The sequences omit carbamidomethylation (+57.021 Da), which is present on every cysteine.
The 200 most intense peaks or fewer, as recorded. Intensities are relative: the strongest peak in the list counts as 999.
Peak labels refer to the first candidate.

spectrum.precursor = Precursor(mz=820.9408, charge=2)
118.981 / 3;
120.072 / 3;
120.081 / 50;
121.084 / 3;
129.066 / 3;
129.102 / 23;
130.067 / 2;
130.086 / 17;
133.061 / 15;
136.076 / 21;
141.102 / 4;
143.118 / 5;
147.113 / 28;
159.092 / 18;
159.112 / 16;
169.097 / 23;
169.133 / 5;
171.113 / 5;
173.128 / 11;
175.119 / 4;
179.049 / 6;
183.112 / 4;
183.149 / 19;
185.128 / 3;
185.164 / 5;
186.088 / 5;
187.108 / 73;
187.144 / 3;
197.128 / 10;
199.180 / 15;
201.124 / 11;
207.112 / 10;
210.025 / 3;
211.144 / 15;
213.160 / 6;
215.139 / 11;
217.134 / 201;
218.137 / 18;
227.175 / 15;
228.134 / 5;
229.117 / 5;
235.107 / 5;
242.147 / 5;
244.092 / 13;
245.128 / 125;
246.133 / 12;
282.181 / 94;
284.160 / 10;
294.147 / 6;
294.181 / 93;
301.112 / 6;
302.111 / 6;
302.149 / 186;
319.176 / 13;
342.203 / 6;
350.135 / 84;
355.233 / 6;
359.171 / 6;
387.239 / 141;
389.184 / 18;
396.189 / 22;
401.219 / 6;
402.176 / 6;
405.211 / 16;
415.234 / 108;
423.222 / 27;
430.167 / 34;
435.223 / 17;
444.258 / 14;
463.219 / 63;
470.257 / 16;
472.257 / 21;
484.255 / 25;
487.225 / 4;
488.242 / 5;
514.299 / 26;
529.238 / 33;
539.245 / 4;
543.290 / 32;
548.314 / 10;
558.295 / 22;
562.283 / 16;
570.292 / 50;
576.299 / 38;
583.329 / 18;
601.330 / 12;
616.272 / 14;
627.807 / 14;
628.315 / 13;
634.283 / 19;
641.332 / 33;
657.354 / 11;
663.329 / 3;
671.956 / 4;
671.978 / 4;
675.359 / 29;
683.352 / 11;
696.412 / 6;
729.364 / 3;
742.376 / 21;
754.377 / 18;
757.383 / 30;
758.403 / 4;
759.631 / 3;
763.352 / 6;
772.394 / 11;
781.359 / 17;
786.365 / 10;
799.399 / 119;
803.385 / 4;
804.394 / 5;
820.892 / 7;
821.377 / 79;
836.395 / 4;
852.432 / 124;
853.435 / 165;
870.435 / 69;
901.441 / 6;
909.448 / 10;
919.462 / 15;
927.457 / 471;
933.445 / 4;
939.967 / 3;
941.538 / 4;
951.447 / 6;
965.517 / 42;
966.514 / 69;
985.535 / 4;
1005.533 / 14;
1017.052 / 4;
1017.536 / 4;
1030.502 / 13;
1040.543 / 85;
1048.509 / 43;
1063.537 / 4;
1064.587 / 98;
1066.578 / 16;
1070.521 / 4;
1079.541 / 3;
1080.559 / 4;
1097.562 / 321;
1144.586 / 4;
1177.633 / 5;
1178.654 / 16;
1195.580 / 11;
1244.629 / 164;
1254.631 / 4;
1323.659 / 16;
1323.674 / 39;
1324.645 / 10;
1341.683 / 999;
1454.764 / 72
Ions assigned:
mz,ion
147.113,y1
294.181,y2
423.222,y3
570.292,y4
641.332,y5
742.376,y6
799.399,y7
870.435,y8
927.457,y9
1040.543,y10
1097.562,y11
1244.629,y12
1341.683,y13
1454.764,y14
187.108,b2
601.330,b6
129.102,y1-H2O
130.086,y1-NH3
405.211,y3-H2O
852.432,y8-H2O
909.448,y9-H2O
1323.674,y13-H2O
1324.645,y13-NH3
169.097,b2-H2O
282.181,b3-H2O
583.329,b6-H2O
696.412,b7-H2O
159.112,a2
129.066,int(GA)
143.118,int(GI-CO)
171.113,int(GI)
173.128,int(SI-CO)
183.112,int(SI-H2O)
183.149,int(IP-CO)
186.088,int(GAG)
201.124,int(SI)
211.144,int(IP)
217.134,int(PF-CO)
228.134,int(GIG)
245.128,int(PF)
302.149,int(PFG)
415.234,int(IPFG)
472.257,int(PFGIG)
543.290,int(PFGIGA)
120.081,Imm-F
121.084,Imm-F isotope
218.137,int(PF-CO) isotope
246.133,int(PF) isotope
Suggested sequence: VSIPFGIGAGTAFEFK
Certainty: almost certain, 99%
Molecular formula: C79H117N17O21
Calculated mass: 1639.8610 Da
Mass error: +3.7 ppm
Intensity explained: 69%
Cleavages seen: 14 of 15
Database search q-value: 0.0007
Precursor neutral mass: 1639.867 Da

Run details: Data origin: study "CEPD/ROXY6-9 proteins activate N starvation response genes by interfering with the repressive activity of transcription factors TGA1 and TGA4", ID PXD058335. Sample source (organism): Arabidopsis thaliana. Sample conditions: strain: Col-0; material: root; treatment: biotin 150 µM, 1 h; extract: streptavidin pull-down of biotinylated proteins. enzyme=trypsin. Analysis was carried out on Q Exactive HF. These are deconvoluted peaks, so an ion of higher charge, the precursor included, can appear at its 1+ m/z.